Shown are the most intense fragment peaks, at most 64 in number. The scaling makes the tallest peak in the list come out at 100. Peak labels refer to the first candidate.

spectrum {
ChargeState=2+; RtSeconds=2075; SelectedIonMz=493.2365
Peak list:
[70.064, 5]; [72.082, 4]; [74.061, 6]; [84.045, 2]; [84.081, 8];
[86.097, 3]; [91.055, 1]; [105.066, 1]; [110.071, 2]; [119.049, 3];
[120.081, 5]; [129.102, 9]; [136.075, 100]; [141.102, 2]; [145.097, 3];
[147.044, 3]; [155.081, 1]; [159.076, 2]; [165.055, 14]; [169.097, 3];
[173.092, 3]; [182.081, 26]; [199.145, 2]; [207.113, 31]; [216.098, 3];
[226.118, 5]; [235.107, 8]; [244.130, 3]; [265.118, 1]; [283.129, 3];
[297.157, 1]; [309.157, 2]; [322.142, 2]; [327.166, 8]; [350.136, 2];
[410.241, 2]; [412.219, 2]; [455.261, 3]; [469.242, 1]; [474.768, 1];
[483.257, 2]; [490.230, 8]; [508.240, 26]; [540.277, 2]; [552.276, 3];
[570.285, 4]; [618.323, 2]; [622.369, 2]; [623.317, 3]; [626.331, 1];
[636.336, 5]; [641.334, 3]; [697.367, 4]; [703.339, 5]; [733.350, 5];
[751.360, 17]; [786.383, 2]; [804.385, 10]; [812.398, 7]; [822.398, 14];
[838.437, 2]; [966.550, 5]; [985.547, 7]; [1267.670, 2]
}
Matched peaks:
- 70.064: imm(P)
- 74.061: imm(T)
- 84.081: imm(K-NH3)
- 136.075: imm(Y)
- 141.102: int(PA-CO)
- 159.076: int(GT)
- 169.097: int(PA)
- 182.081: y_1
- 207.113: a_2
- 226.118: int(PAG)
- 235.107: b_2
- 244.130: int(DK)
- 265.118: y_2-H2O
- 283.129: y_2
- 322.142: a_3
- 327.166: int(PAGT)
- 350.136: b_3
- 412.219: int(ADKP)
- 490.230: y_5-H2O
- 508.240: y_5
- 618.323: y_6-H2O
- 636.336: y_6
- 703.339: b_7
- 733.350: y_7-H2O
- 751.360: y_7
- 786.383: b_8-H2O
- 804.385: b_8
- 822.398: y_8
Interpretation: YADKPAGTY
Estimated confidence: 99%
Monoisotopic mass: 984.4553 Da
Mass error: +3.2 ppm
Matched intensity: 73%
Backbone bonds with an ion: 6 of 8
Protein: ATP-binding cassette sub-family A member 2 (ABCA2, Q9BZC7)
Protein positions: 2178-2186
Measured neutral mass: 984.458 Da
Order taken from the database: P5-G7

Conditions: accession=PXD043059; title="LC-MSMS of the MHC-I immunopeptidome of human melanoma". Source species: Homo sapiens. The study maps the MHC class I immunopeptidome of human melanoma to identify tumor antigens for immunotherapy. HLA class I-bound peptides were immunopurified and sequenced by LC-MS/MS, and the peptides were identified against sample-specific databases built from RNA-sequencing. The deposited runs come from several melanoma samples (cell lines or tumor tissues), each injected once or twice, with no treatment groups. Experimental condition: extract: MHC class I immunoprecipitated peptides. The analysis was done without digesting the sample with a protease. These spectra were measured on orbitrap.